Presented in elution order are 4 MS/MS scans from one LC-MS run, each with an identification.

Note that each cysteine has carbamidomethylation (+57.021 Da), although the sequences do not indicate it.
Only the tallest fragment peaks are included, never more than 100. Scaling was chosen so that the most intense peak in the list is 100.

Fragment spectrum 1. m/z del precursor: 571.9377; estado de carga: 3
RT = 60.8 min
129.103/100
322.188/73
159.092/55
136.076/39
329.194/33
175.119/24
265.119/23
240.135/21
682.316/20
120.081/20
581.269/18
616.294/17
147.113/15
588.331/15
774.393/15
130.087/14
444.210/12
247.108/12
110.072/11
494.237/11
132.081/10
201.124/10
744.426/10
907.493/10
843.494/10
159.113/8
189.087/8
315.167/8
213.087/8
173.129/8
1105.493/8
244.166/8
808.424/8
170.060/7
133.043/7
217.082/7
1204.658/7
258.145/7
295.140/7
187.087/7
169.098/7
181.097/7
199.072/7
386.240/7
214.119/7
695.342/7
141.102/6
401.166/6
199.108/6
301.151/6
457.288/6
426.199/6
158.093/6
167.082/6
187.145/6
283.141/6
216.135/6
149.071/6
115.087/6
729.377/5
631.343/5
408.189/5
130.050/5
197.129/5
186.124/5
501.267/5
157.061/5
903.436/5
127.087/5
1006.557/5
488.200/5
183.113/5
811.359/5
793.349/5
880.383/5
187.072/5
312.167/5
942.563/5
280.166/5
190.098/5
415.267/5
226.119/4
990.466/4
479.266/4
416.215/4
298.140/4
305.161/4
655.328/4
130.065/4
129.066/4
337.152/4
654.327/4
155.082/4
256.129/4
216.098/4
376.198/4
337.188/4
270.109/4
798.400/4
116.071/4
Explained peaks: 175.12 -> y1 | 322.19 -> y2 | 494.24 -> y4 | 581.27 -> y5 | 682.32 -> y6 | 811.36 -> y7 | 793.35 -> y15 2+ | 216.14 -> b2 | 386.24 -> b4 | 501.27 -> b5 | 616.29 -> b6 | 729.38 -> b7 | 903.44 -> b9 | 158.09 -> y1-NH3 | 305.16 -> y2-NH3 | 880.38 -> y8-H2O | 199.11 -> b2-NH3 | 798.40 -> b8-H2O | 240.14 -> int. SLG-H2O | 258.15 -> int. SLG | 401.17 -> int. LGDD | 120.08 -> immonium F
Sequence: KSLGDDISSETSGDFR
Est. probability: 99%
Bonds covered: 12 of 15
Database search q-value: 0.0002
Protein: Annexin A3 (Anxa3, O35639)
Location: 138-153
Organism: Mus musculus
Probably co-isolated: EYWMDSEGEMKPGR/3 at m/z 572.25, with 329.19 -> y3 | 457.29 -> y4 | 588.33 -> y5 | 774.39 -> y7 | 990.47 -> y9 | 1105.49 -> y10

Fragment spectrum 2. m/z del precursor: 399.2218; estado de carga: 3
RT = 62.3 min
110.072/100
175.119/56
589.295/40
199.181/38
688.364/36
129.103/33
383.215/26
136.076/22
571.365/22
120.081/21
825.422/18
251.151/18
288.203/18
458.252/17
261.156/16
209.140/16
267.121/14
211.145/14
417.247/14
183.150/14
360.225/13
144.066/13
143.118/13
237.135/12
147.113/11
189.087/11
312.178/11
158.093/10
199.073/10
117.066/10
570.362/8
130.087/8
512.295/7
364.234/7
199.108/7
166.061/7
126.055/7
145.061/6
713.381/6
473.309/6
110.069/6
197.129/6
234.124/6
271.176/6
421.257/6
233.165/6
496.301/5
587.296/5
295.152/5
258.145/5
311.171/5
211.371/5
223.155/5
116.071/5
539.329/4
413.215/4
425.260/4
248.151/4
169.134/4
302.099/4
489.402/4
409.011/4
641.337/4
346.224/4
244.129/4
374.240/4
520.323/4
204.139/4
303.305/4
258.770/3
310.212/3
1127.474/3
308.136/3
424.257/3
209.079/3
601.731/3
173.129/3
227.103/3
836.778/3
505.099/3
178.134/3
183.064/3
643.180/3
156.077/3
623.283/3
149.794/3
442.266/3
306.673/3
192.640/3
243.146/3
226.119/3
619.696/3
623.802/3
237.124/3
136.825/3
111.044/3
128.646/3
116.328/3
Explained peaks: 175.12 -> y1 | 288.20 -> y2 | 417.25 -> y3 | 589.30 -> y5 | 295.15 -> y5 2+ | 688.36 -> y6 | 825.42 -> y7 | 413.22 -> y7 2+ | 145.06 -> b2 | 258.15 -> b3 | 158.09 -> y1-NH3 | 271.18 -> y2-NH3 | 117.07 -> a2 | 302.10 -> int. GDE | 364.23 -> int. LIH | 421.26 -> int. GLIH | 110.07 -> immonium H
Sequence: SGLIHVGDELR
Est. probability: 99%
Bonds covered: 8 of 10
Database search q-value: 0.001
Protein: MAGUK p55 subfamily member 7 (Mpp7, Q8BVD5)
Location: 176-186
Organism: Mus musculus

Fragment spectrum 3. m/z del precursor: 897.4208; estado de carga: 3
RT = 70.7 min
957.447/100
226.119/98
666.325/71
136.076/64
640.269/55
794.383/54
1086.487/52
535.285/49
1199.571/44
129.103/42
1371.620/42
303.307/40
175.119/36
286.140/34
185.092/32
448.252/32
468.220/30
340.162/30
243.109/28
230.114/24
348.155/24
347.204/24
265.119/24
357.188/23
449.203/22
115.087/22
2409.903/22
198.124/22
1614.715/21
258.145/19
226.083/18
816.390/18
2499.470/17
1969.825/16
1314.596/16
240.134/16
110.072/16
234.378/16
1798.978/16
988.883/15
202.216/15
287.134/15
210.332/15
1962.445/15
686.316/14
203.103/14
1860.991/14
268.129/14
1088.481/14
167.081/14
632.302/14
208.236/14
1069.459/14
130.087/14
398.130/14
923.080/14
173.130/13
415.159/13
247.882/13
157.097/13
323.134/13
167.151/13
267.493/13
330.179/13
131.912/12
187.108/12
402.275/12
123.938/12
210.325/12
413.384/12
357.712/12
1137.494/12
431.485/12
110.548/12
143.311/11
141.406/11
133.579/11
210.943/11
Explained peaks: 175.12 -> y1 | 347.20 -> y3 | 448.25 -> y4 | 535.29 -> y5 | 666.33 -> y6 | 794.38 -> y7 | 957.45 -> y8 | 1086.49 -> y9 | 1199.57 -> y10 | 1314.60 -> y11 | 1371.62 -> y12 | 686.32 -> y12 2+ | 203.10 -> b2 | 330.18 -> y3-NH3 | 1069.46 -> y9-NH3 | 185.09 -> b2-H2O | 286.14 -> b3-H2O | 449.20 -> b4-H2O | 287.13 -> int. TQG | 340.16 -> int. PQN | 415.16 -> int. NQGD | 468.22 -> int. PQNQ | 640.27 -> int. PQNQGD | 136.08 -> immonium Y
Sequence: TTTYTQGVPQNQGDLEYQMSTTAR
Est. probability: 99%
Bonds covered: 12 of 23
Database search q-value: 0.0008
Protein: Junction plakoglobin (Jup, Q02257)
Location: 58-81
Organism: Mus musculus

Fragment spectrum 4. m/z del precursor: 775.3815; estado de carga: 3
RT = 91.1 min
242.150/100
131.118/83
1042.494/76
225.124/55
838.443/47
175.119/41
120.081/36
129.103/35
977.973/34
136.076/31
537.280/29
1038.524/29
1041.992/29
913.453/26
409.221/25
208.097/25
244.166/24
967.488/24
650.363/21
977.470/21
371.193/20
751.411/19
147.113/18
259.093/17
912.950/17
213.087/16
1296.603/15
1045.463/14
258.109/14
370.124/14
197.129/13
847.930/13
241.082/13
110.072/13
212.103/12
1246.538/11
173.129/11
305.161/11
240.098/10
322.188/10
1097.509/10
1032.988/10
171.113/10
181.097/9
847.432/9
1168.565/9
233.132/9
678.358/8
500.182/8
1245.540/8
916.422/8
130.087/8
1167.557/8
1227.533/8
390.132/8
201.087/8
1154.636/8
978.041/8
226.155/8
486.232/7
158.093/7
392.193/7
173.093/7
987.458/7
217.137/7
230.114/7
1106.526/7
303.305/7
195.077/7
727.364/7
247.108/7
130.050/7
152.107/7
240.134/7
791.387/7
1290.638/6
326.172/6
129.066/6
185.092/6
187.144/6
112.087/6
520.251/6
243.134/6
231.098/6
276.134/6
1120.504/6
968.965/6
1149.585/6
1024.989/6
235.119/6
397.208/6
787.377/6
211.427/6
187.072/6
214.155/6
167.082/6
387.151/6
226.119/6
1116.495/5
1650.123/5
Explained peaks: 175.12 -> y1 | 322.19 -> y2 | 409.22 -> y3 | 537.28 -> y4 | 650.36 -> y5 | 751.41 -> y6 | 838.44 -> y7 | 967.49 -> y8 | 1038.52 -> y9 | 1167.56 -> y10 | 1296.60 -> y11 | 847.43 -> y14 2+ | 912.95 -> y15 2+ | 977.47 -> y16 2+ | 1041.99 -> y17 2+ | 242.15 -> b2 | 371.19 -> b3 | 158.09 -> y1-NH3 | 305.16 -> y2-NH3 | 392.19 -> y3-NH3 | 520.25 -> y4-NH3 | 968.97 -> y16-NH3 2+ | 1032.99 -> y17-H2O 2+ | 1097.51 -> y18-NH3 2+ | 225.12 -> b2-NH3 | 214.16 -> a2 | 173.09 -> int. EA-CO | 201.09 -> int. EA | 230.11 -> int. QE-CO | 231.10 -> int. EE-CO | 240.10 -> int. QE-H2O | 241.08 -> int. EE-H2O | 258.11 -> int. QE | 259.09 -> int. EE | 387.15 -> int. QEE | 390.13 -> int. EEM | 486.23 -> int. REEA | 112.09 -> immonium R-NH3 | 120.08 -> immonium F | 847.93 -> y14 2+ 13C | 913.45 -> y15 2+ 13C | 977.97 -> y16 2+ 13C | 1168.57 -> y10 13C
Sequence: LQEEMLQREEAESTLQSFR
Est. probability: 99%
Bonds covered: 15 of 18
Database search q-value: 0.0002
Protein: Vimentin (Vim, P20152)
Location: 189-207
Organism: Mus musculus

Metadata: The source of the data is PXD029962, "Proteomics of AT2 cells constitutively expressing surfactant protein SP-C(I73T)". Taxon: Mus musculus. Experimental condition: strain: C57BL/6J; material: isolated lung alveolar type 2 cells; genotype: Sftpc I73T knock-in with Emc3 deletion in AT2 cells (I73T/CreERT;Emc3 flox/flox). Peptides were generated by digestion with trypsin. Recorded with HCD fragmentation (instrument: Q Exactive HF).